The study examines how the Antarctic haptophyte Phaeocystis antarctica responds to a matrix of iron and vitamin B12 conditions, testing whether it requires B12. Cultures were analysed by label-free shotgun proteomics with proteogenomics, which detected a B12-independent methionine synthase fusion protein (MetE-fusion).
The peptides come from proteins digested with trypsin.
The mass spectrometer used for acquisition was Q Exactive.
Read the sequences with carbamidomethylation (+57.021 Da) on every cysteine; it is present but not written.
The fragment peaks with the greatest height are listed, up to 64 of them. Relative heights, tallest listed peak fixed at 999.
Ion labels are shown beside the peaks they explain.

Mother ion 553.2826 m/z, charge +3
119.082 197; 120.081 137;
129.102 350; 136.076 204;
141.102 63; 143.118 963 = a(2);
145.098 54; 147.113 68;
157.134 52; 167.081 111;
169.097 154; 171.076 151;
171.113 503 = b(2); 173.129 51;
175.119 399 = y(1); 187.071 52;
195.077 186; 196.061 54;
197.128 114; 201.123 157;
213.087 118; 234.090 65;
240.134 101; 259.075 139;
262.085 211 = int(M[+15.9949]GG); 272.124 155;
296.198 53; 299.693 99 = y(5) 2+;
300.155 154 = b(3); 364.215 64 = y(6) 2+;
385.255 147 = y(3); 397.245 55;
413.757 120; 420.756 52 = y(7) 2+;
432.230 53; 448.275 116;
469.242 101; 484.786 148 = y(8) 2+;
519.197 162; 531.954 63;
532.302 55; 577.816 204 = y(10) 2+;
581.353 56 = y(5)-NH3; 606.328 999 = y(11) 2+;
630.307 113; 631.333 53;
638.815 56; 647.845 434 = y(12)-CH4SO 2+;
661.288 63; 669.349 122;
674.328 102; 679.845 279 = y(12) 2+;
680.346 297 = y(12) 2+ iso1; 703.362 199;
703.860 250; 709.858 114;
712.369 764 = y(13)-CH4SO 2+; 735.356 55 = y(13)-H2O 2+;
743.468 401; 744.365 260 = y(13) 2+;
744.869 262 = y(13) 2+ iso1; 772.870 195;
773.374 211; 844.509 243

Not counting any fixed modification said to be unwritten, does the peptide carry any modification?
Yes, the peptide is modified: oxidation on M4.

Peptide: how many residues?
Number of residues: 15.

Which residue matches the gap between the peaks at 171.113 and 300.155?
The two peaks differ by 129.042; this matches glutamate (E), residue mass 129.043.

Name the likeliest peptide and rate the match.
AVEM[+15.9949]GGEQLEGRPIR (99%)

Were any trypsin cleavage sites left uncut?
Missed sites: 0.

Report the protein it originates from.
RRM domain-containing protein (PANT1444_LOCUS19668, A0A7S0I2A3), residues 383 to 397.

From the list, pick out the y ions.
y1, y3, y5, y6, y7, y8, y10, y11, y12 and y13.